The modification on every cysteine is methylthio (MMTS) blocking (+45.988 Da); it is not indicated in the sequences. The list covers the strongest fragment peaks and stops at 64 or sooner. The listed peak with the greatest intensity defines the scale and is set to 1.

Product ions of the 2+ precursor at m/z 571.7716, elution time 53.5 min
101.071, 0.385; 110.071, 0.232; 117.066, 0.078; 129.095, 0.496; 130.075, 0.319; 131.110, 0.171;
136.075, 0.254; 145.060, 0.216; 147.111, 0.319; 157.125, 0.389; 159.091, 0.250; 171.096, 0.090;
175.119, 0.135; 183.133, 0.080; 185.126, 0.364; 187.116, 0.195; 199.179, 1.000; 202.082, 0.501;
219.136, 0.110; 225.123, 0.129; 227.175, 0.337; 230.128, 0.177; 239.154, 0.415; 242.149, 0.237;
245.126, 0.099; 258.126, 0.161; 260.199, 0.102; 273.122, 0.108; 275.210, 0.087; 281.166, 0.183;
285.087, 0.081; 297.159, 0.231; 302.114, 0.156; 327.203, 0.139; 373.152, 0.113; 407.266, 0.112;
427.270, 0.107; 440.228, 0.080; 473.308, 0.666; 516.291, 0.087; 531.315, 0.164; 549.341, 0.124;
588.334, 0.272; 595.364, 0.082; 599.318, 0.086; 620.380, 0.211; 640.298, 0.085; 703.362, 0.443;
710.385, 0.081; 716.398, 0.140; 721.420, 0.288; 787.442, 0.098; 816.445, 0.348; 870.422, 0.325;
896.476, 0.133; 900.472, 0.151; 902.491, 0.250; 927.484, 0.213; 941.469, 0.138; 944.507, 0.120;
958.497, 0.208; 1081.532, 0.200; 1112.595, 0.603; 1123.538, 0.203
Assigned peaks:
- 147.111: y1 +K
- 260.199: y2 +L
- 407.266: y3 +F
- 549.341: y5 +AA
- 620.380: y6 +A
- 721.420: y7 +T
- 870.422: y8 +C
- 941.469: y9 +A
- 145.060: b2 +SG
- 202.082: b3 +G
- 273.122: b4 +A
- 117.066: a2
- 245.126: a4
Possible identities: {"SGGACTAAAFLK": "99%"}
Modifications: only the fixed ones
Chemical formula: C48H79N13O15S2
Intensity explained: 18%
Bond coverage: 9 of 11
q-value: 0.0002
Residues the ladder does not order: S1-G2

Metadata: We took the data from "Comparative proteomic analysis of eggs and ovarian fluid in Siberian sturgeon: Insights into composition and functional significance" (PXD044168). Origin (species): Acipenser baerii. Peptides were produced with trypsin as the protease. For these measurements the instrument was Orbitrap Exploris 480.